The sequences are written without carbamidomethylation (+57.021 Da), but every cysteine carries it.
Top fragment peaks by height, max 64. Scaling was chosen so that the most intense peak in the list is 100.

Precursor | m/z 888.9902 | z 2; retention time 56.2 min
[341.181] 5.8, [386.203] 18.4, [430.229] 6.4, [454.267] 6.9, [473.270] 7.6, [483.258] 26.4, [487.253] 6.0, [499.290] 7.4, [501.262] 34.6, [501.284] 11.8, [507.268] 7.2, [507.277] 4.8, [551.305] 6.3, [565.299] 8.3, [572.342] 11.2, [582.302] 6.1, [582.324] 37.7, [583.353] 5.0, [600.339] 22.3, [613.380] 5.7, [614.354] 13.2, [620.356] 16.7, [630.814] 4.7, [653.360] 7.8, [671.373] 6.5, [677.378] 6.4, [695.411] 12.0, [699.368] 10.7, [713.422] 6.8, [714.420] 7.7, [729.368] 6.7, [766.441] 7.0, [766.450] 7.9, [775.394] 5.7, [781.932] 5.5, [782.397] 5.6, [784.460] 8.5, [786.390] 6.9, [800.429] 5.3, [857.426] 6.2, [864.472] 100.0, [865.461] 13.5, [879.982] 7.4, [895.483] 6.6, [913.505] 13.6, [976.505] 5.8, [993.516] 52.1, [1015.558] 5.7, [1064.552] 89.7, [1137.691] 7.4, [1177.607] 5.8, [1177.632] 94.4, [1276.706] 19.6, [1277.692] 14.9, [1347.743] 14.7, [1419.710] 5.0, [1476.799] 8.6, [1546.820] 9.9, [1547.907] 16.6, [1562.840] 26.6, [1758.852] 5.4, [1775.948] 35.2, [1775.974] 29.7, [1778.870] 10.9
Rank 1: TISQAVIAEPFLQGFR
Estimated probability: 99%
Lower-ranked matches: none close
Modified residues: none | Molecular formula: C82H129N21O23 | Bond coverage: 9 of 15 | Residues whose order the peaks leave open: T1-I2, S3-Q4, P10-F11, Q13-R16
Peaks accounted for: y7 864.472, y10 1177.632, y9 1064.552, y8 993.516, b6-18 582.324, b5 501.262, y14 1562.840, b5-18 483.258, b6 600.339, y11 1276.706, SQAV internal 386.203, y5 620.356, y12 1347.743, b9 913.505, b7-18 695.411, a6 572.342, b8 784.460, b8-18 766.450, a5 473.270, precursor-18(2+) 879.982, y4 507.268, b7 713.422, b9-18 895.483, b4 430.229, EPFL internal 487.253, y8-17 976.505, y14(2+) 781.932

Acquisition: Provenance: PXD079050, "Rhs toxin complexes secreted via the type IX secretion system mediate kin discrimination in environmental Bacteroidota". Source organism: Chryseobacterium nematophagum. Enzyme used for proteolysis: trypsin. Analysis was carried out on timsTOF HT.